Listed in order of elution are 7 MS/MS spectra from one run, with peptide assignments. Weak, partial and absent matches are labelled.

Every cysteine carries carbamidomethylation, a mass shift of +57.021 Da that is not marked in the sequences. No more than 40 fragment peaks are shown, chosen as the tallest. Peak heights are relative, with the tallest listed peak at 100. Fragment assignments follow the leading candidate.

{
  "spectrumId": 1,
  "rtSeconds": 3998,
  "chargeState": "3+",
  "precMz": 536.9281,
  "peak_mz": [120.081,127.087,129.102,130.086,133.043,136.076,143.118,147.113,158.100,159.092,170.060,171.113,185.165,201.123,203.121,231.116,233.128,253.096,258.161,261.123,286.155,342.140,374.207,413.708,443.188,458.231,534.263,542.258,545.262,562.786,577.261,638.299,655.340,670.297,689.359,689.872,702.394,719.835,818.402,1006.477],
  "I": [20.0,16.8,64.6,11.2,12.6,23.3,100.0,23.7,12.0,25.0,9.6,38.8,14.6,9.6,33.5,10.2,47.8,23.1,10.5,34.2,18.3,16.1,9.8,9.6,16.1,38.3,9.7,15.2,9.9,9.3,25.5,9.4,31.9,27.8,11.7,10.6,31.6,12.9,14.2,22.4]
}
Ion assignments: 147.113 [y1 +K], 702.394 [y6], 1006.477 [y9 +GSC], 577.261 [y10 2+ +M[Oxidation]], 670.297 [y11 2+ +W], 719.835 [y12 2+ +V], 171.113 [b2 +GI], 129.102 [y1-H2O], 130.086 [y1-NH3], 545.262 [y10-CH4SO 2+], 638.299 [y11-CH4SO 2+], 143.118 [a2], 133.043 [C(cam) immonium], 159.092 [W immonium]
Top candidate: GIVWM[Oxidation]GSCPSGWKK
Conf.: 90%
Lower-ranked matches: none

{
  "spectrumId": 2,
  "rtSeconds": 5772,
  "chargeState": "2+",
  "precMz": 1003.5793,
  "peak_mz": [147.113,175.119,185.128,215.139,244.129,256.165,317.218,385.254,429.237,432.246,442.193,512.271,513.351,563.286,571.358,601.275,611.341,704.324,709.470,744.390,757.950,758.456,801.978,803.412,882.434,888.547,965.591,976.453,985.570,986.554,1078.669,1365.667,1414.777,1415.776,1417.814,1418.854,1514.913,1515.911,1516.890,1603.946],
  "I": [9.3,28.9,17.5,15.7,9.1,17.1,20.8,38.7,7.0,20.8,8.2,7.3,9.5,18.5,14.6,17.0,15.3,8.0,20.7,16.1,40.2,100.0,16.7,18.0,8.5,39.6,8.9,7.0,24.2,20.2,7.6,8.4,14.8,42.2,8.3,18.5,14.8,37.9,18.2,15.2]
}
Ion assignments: 175.119 [y1 +R], 513.351 [y4 +PIK], 709.470 [y6 +PV], 965.591 [y8 +QQ], 1078.669 [y9 +I], 1514.913 [y13], 757.950 [y13 2+], 185.128 [b2 +AI], 256.165 [b3 +A], 758.456 [y13 2+ 13C], 1515.911 [y13 13C]
Top candidate: AIAFSPPEIIQQPVPIKR with an M+2 precursor
Conf.: 45%
Lower-ranked matches: AIAFSPPEIIQ[Deamidated]QPVPIKR with an M+1 precursor, 20%; AIAFSPPEIIQQ[Deamidated]PVPIKR with an M+1 precursor, 20%

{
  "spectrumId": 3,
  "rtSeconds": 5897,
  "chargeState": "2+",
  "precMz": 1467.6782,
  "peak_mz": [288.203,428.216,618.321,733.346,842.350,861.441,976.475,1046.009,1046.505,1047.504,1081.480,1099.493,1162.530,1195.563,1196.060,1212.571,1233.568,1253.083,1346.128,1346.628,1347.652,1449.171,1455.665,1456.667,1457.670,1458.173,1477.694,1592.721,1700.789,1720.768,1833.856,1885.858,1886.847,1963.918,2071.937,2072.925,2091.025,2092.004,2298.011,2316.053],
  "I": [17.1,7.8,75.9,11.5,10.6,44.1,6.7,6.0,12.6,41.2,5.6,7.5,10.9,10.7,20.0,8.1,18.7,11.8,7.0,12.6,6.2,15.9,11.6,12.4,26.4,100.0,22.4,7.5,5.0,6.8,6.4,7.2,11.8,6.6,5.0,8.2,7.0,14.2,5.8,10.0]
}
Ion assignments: 288.203 [y2 +IR], 618.321 [y6], 733.346 [y7 +D], 861.441 [y8 +K], 976.475 [y9 +D], 1047.504 [y10 +A], 1162.530 [y11 +D], 1233.568 [y12 +A], 1477.694 [y14 +MI], 1592.721 [y15 +D], 1720.768 [y16 +Q], 1833.856 [y17 +I], 2091.025 [y19 +KE], 1046.009 [y19 2+], 1195.563 [y22 2+ +PSD], 842.350 [b8], 1099.493 [b10 +KE], 1212.571 [b11 +I], 1455.665 [b13 +QD], 1885.858 [b17], 2071.937 [b19 +AD], 1081.480 [b10-H2O], 2298.011 [b21-NH3], 1457.670 [precursor-H2O 2+], 1458.173 [precursor-NH3 2+], 428.216 [internal-PSDK], 1046.505 [y19 2+ 13C], 1196.060 [y22 2+ 13C], 1456.667 [b13 13C], 1886.847 [b17 13C], 2072.925 [b19 13C]
Top candidate: ELGENPSDKEIQDMIADADKDGSGEIR with an M+2 precursor
Conf.: 95%
Lower-ranked matches: none

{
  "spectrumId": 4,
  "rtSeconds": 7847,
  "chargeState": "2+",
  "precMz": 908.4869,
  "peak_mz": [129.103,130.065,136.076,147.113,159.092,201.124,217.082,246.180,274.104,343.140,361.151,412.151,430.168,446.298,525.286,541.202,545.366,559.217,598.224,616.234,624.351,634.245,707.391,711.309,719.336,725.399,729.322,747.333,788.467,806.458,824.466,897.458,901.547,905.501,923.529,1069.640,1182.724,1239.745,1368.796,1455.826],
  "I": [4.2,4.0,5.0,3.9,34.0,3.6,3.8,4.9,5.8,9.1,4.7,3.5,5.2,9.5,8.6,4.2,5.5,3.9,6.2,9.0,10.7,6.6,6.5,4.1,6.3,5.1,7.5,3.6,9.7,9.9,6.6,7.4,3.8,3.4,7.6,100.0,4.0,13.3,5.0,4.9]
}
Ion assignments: 147.113 [y1 +K], 246.180 [y2 +V], 446.298 [y4 +TV], 545.366 [y5 +V], 788.467 [y7 +GW], 901.547 [y8 +L], 1069.640 [y10 +PA], 1182.724 [y11 +I], 1239.745 [y12 +G], 1368.796 [y13 +E], 1455.826 [y14 +S], 361.151 [b3 +SSW], 634.245 [b6 +SEG], 747.333 [b7 +I], 129.103 [y1-H2O], 343.140 [b3-H2O], 430.168 [b4-H2O], 559.217 [b5-H2O], 616.234 [b6-H2O], 729.322 [b7-H2O], 719.336 [a7], 201.124 [internal-VT], 217.082 [internal-SE], 274.104 [internal-SEG], 525.286 [internal-PALGW], 624.351 [internal-PALGWV], 159.092 [W immonium]
Top candidate: SSWSEGIPALGWVTVVK
Conf.: 99%
Lower-ranked matches: none

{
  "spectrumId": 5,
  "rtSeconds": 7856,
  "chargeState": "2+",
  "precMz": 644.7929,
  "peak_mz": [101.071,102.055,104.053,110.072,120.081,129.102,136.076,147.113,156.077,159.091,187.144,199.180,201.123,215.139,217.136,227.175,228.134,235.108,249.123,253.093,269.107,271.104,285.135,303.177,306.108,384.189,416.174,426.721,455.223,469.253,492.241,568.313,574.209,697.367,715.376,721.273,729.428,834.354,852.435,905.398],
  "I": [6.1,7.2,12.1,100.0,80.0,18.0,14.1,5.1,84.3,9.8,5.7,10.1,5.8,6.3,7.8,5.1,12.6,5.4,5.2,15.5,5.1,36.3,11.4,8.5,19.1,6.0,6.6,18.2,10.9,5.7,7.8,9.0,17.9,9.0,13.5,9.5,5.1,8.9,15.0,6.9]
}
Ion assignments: 156.077 [y1 +H], 271.104 [y2 +D], 384.189 [y3 +I], 455.223 [y4 +A], 568.313 [y5 +L], 715.376 [y6 +F], 852.435 [y7 +H], 426.721 [y7 2+], 492.241 [y8 2+ +M], 306.108 [b2 +[Carbamyl]-DF], 574.209 [b4 +MH], 721.273 [b5 +F], 834.354 [b6 +L], 905.398 [b7 +A], 253.093 [y2-H2O], 697.367 [y6-H2O], 269.107 [internal-MH], 285.135 [internal-HF], 416.174 [internal-FMH], 469.253 [internal-HFLA], 104.053 [M immonium], 110.072 [H immonium], 120.081 [F immonium]
Top candidate: [Carbamyl]-DFMHFLAIDH
Conf.: 85%
Lower-ranked matches: none

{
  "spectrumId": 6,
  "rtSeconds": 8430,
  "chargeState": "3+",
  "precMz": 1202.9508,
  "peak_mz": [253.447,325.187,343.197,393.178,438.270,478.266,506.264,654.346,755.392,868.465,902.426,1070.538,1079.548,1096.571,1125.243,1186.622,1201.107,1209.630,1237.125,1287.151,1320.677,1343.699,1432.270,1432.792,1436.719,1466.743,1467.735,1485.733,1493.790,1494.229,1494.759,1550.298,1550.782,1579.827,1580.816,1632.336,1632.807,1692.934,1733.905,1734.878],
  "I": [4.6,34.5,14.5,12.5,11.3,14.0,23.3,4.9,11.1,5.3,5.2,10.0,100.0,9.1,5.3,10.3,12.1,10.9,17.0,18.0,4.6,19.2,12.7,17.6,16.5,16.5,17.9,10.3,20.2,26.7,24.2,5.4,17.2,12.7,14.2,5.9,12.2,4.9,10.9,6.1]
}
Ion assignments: 438.270 [y3 +KYK], 654.346 [y5 +TD], 755.392 [y6 +T], 868.465 [y7 +L], 1096.571 [y9 +NN], 1209.630 [y10 +L], 1466.743 [y12 +EQ], 1579.827 [y13 +L], 1692.934 [y14 +L], 1201.107 [y20 2+], 1287.151 [y22 2+ +TA], 1343.699 [y23 2+ +L], 1436.719 [y25 2+ +GE], 1494.229 [y26 2+ +N[Deamidated]], 1550.782 [y27 2+ +L], 1632.336 [y28 2+ +Y], 343.197 [b3 +ITQ], 506.264 [b4 +Y], 1079.548 [y9-NH3], 1320.677 [y11-NH3], 1485.733 [y26-NH3 2+], 325.187 [b3-H2O], 902.426 [b8-H2O], 478.266 [a4], 393.178 [internal-TQY], 1467.735 [y12 13C], 1580.816 [y13 13C]
Top candidate: ITQYLN[Deamidated]GELTASLEDYTLLEQLNNLTTDKYK with an M+1 precursor
Conf.: 75%
Lower-ranked matches: ITQYLNGELTASLEDYTLLEQLNNLTTDKYK with an M+2 precursor, 10%

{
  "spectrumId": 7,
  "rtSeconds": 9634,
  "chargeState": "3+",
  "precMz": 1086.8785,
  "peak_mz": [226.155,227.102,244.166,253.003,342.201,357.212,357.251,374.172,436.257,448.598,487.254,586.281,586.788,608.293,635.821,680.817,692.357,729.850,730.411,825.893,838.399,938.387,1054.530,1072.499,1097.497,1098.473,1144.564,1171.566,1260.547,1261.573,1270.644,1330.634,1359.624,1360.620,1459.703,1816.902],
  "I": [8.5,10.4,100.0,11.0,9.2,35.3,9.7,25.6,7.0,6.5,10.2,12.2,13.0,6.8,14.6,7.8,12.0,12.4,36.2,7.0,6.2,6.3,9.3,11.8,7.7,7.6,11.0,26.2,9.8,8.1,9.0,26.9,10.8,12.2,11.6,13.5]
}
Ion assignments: 244.166 [y2 +PK], 357.251 [y3 +I], 730.411 [y6 +PEF], 1144.564 [y10], 608.293 [y11 2+ +A], 1330.634 [y12 +D], 1097.497 [b11], 1260.547 [b12 +Y], 1359.624 [b13 +V], 226.155 [y2-H2O], 227.102 [internal-PE], 342.201 [internal-VIE], 374.172 [internal-PEF], 436.257 [internal-PPLQ], 487.254 [internal-PEFI], 1360.620 [b13 13C]
Top candidate: GMPPLQGDETAYVVIEILDANDNAPEFIPK with an M+2 precursor
Conf.: 90%
Lower-ranked matches: none

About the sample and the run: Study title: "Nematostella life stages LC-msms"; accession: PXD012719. Sample species: Nematostella vectensis. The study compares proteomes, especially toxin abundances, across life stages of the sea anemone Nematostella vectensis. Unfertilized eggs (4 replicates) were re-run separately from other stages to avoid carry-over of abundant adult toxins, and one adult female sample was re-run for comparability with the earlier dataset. Enzymatic digestion was performed using trypsin. The instrument was Q Exactive, and the fragmentation method was HCD.